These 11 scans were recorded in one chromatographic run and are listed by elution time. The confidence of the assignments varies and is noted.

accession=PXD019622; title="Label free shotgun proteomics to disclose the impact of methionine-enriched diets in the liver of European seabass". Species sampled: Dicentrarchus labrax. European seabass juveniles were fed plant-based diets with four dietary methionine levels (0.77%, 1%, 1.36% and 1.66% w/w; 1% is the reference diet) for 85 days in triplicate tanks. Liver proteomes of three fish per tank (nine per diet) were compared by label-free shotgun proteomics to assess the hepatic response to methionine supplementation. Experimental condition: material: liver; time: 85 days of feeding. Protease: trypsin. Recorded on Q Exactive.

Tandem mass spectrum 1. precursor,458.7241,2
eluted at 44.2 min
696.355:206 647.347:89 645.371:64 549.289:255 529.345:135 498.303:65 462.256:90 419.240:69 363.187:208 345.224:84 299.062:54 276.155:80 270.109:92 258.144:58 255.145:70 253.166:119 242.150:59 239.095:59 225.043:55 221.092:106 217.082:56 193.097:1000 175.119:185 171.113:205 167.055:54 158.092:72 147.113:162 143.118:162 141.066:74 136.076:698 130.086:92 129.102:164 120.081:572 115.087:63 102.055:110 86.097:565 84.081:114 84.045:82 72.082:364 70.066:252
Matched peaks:
147.11,y1+
276.16,y2+
363.19,y3+
462.26,y4+
549.29,y5+
696.36,y6+
221.09,b2+
129.10,y1-H2O+
130.09,y1-NH3+
258.14,y2-H2O+
193.10,a2+
217.08,int(SE)
72.08,Imm-V
84.05,Imm-E-H2O
84.08,Imm-K-NH3
102.06,Imm-E
120.08,Imm-F
136.08,Imm-Y
Potential peptides:
* GYFSVSEK, probability 99%
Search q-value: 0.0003
Residues the ladder does not order: G1-Y2

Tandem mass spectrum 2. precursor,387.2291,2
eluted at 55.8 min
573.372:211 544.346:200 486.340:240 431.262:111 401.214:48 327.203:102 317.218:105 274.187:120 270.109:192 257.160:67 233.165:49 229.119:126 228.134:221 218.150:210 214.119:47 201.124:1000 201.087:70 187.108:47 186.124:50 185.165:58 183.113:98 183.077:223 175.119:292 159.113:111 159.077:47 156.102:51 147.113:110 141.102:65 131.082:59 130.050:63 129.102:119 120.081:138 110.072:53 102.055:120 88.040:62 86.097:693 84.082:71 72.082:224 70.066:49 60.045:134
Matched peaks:
175.12,y1+
274.19,y2+
486.34,y4+
573.37,y5+
130.05,b1+
201.09,b2+
257.16,y2-NH3+
183.08,b2-H2O+
270.11,b3-H2O+
102.06,a1+
131.08,int(AS-CO)
159.08,int(AS)
159.11,int(SV-CO)
187.11,int(SV)
60.05,Imm-S
72.08,Imm-V
86.10,Imm-L/I
Potential peptides:
* (+42.01)-SASVIVR, probability 99%
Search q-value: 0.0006
Residues the ladder does not order: V4-I5

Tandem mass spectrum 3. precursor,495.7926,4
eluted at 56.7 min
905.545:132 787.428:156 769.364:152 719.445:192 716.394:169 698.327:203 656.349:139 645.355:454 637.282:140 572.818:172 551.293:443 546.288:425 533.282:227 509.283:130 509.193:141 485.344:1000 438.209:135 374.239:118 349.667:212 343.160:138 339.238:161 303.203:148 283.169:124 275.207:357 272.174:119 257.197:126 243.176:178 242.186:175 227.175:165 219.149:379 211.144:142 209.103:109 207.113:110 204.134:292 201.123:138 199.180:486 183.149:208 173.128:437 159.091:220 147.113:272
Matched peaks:
147.11,y1+
275.21,y2+
485.34,y4+
243.18,y4++
719.45,y6+
905.55,y8+
227.18,b2+
257.20,y2-H2O+
572.82,b10-H2O++
199.18,a2+
339.24,int(IKP)
509.19,int(PC(+57.02)NH)
Potential peptides:
* IIKPC(+57.02)NHVLSVSFPIKK, probability 90%
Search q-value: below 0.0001
Residues the ladder does not order: K3-L9, S10-V11, S12-F13, P14-I15
Likely interfering peptide: AHGATIM(+15.99)AAVGDAVGK [z=3] - y2+ 204.13, b2+ 209.10, y3+ 303.20, y4+ 374.24, b5+ 438.21, y6+ 546.29, b6+ 551.29, y7+ 645.36, b7+ 698.33, y8+ 716.39, b8+ 769.36, y9+ 787.43

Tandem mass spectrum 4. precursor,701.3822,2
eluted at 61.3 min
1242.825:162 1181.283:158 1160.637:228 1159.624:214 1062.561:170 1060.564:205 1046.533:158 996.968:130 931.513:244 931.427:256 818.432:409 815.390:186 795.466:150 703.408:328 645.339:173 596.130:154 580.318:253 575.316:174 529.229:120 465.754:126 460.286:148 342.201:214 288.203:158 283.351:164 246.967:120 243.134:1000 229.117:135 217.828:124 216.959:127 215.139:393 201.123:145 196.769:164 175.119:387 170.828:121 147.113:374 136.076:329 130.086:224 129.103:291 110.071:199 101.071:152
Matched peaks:
175.12,y1+
460.29,y4+
575.32,y5+
703.41,y6+
818.43,y7+
931.51,y8+
1060.56,y9+
1159.62,y10+
580.32,y10++
243.13,b2+
342.20,b3+
215.14,a2+
201.12,int(EV-CO)
229.12,int(EV)
1160.64,y10+ 13C
Potential peptides:
* LEVELDKDTLAR, probability 99%
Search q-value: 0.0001
Residues the ladder does not order: L1-E2, T9-A11

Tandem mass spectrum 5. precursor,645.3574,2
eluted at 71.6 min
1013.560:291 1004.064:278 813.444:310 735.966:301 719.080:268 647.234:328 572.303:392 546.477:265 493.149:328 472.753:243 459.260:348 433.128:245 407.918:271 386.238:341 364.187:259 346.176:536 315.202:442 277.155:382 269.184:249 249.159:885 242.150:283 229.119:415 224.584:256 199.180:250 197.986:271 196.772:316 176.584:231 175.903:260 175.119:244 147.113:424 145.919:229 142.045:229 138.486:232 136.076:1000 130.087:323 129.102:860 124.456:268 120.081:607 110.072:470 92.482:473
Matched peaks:
147.11,y1+
315.20,y3+
386.24,y4+
572.30,y6+
813.44,y8+
1013.56,y10+
277.16,b2+
364.19,b3+
129.10,y1-H2O+
130.09,y1-NH3+
346.18,b3-H2O+
459.26,b4-H2O+
249.16,a2+
242.15,int(LQ)
136.08,Imm-Y
Potential peptides:
* LYSILQGEAPAK, probability 99%
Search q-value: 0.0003
Residues the ladder does not order: L1-Y2, L5-Q6, G7-E8, P10-A11

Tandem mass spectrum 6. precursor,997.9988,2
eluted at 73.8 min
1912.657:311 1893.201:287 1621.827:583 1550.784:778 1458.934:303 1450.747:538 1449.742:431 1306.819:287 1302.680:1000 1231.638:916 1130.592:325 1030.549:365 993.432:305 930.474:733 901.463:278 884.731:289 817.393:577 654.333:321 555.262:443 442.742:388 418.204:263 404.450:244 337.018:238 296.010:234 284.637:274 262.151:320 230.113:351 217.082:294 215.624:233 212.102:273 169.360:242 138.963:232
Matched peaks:
418.20,y3+
555.26,y4+
654.33,y5+
817.39,y6+
930.47,y7+
1130.59,y9+
1231.64,y10+
1302.68,y11+
1449.74,y12+
1550.78,y13+
1621.83,y14+
212.10,int(TQ-H2O)
230.11,int(TQ)
1450.75,y12+ 13C
Potential peptides:
* GSTQATFATTVLYVHNER, probability 99%
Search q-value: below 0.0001
Residues the ladder does not order: G1-Q4, T10-V11, N16-R18

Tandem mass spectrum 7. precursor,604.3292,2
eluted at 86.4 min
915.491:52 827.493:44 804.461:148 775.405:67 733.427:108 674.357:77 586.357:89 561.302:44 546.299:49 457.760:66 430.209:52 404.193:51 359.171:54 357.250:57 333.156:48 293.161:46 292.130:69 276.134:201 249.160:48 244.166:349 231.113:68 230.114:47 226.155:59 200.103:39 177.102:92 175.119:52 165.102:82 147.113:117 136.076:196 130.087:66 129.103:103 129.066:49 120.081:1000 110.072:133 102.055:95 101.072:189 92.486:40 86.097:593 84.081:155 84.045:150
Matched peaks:
147.11,y1+
244.17,y2+
357.25,y3+
586.36,y5+
733.43,y6+
804.46,y7+
129.07,b2+
276.13,b3+
404.19,b4+
129.10,y1-H2O+
130.09,y1-NH3+
226.16,y2-H2O+
915.49,y8-NH3+
457.76,y8-H2O++
101.07,a2+
200.10,int(QA)
230.11,int(TQ)
333.16,int(GFQ)
84.05,Imm-Q-NH3
84.08,Imm-K-NH3
86.10,Imm-L/I
120.08,Imm-F
Potential peptides:
* AGFQAFTQLPK, probability 99%
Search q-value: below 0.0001
Residues the ladder does not order: A1-G2, T7-Q8

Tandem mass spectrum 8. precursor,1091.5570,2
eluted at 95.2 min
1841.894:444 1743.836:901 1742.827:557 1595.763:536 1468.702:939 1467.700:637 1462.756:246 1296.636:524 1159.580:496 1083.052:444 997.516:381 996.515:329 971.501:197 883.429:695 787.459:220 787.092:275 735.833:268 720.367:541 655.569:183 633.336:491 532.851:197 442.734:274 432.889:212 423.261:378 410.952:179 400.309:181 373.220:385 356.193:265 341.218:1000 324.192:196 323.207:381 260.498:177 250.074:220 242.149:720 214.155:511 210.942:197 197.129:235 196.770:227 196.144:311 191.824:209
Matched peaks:
373.22,y3+
633.34,y5+
720.37,y6+
883.43,y7+
996.52,y8+
1159.58,y9+
1296.64,y10+
1467.70,y12+
1595.76,y13+
1742.83,y14+
1841.89,y15+
242.15,b2+
341.22,b3+
1462.76,b12+
356.19,y3-NH3+
323.21,b3-H2O+
324.19,b3-NH3+
423.26,b4-NH3+
214.16,a2+
1083.05,prec-NH3++
997.52,y8+ 13C
1468.70,y12+ 13C
1743.84,y14+ 13C
Potential peptides:
* QLVVFQGNHYLYSPYPTR, probability 99%
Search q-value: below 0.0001
Residues the ladder does not order: Q1-L2, G7-N8, P14-Y15, P16-R18

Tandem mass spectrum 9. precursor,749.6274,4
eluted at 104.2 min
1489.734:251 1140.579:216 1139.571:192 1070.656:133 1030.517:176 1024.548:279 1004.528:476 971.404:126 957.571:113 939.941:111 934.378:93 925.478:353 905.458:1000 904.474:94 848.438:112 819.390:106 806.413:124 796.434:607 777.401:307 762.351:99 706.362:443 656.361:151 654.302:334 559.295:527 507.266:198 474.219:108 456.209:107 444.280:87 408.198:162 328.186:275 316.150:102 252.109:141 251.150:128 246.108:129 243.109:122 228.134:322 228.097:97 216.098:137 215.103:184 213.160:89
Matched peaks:
559.30,y6+
706.36,y7+
777.40,y8+
848.44,y9+
905.46,y10+
1004.53,y11+
252.11,b2+
408.20,b4+
507.27,b5+
654.30,b6+
762.35,b14++
939.94,b17++
213.16,int(LV)
216.10,int(NT)
228.13,int(IN)
243.11,int(NQ)
Potential peptides:
* NHGVVM(+15.99)PDANKENTINQLVGAAFGAAGQR, probability 45%
* NHGVVM(+15.99)PDANKENTLNQLVGAAFGAAGQR, probability 45%

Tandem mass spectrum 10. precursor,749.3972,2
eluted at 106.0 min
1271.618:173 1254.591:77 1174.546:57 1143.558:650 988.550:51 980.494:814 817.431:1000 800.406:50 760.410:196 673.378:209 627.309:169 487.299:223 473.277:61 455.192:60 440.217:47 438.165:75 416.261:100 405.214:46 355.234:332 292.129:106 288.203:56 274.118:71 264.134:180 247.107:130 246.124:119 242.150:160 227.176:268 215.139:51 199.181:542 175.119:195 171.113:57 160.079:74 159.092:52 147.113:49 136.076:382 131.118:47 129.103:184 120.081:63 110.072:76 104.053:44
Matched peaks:
175.12,y1+
288.20,y2+
416.26,y3+
487.30,y4+
673.38,y5+
760.41,y6+
817.43,y7+
980.49,y8+
1143.56,y9+
1271.62,y10+
227.18,b2+
355.23,b3+
800.41,y7-NH3+
1254.59,y10-NH3+
627.31,y10-H2O++
199.18,a2+
242.15,int(LQ)
246.12,int(SW-CO)
264.13,int(QY-CO)
274.12,int(SW)
292.13,int(QY)
405.21,int(LQY)
455.19,int(QYY)
136.08,Imm-Y
159.09,Imm-W
Potential peptides:
* LLQYYGSWAQLR, probability 99%
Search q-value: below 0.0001
Residues the ladder does not order: none

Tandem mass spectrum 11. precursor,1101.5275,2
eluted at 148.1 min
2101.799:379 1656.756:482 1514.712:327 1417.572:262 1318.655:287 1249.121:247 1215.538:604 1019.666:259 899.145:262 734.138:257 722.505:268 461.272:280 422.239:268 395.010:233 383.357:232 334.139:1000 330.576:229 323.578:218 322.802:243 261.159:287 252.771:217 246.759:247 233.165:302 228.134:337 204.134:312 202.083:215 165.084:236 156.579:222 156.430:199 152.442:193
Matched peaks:
461.27,y4+
1215.54,y10+
1656.76,y14+
334.14,b3+
Potential peptides:
* ADFVLLDNVSMEEFMSNLK, probability 60%
* another sequence or form, probability 40%